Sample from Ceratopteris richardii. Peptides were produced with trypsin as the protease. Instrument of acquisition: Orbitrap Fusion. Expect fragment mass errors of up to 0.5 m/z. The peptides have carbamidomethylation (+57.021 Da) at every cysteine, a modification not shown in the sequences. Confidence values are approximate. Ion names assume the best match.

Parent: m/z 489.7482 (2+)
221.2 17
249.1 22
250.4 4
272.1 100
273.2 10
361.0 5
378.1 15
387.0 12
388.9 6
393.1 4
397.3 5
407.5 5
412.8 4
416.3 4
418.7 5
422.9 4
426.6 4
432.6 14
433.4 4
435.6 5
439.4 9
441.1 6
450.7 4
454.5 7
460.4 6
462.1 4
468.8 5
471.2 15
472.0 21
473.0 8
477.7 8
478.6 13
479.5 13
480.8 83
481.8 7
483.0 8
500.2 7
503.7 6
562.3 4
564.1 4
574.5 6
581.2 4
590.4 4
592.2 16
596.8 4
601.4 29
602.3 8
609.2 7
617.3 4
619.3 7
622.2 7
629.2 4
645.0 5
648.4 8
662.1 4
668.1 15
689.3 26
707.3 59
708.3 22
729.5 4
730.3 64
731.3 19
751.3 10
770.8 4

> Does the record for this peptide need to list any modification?
No reportable modification.

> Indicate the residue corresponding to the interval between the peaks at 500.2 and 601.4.
The residue mass of threonine (T) is 101.0, which matches the gap of 101.2.

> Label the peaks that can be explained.
- 272.1: y2+
- 387.0: y3+
- 500.2: y4+
- 601.4: y5+
- 730.3: y6+
- 439.4: y7++
- 249.1: b2+
- 378.1: b3+
- 592.2: b5+
- 707.3: b6+
- 689.3: b6-H2O+
- 221.2: a2+
- 480.8: prec-H2O++
- 602.3: y5+ iso1
- 708.3: b6+ iso1
- 731.3: y6+ iso1

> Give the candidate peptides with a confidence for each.
TFETLDPR, 99%

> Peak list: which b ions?
b2, b3, b5 and b6.

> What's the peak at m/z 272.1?
It is y2+ at m/z 272.1: the last 2 residues (PR), charge 1+.

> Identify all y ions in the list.
y2, y3, y4, y5, y6 and y7.

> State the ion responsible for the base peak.
m/z 272.1, ion y2+, the last 2 residues (PR), charge 1+.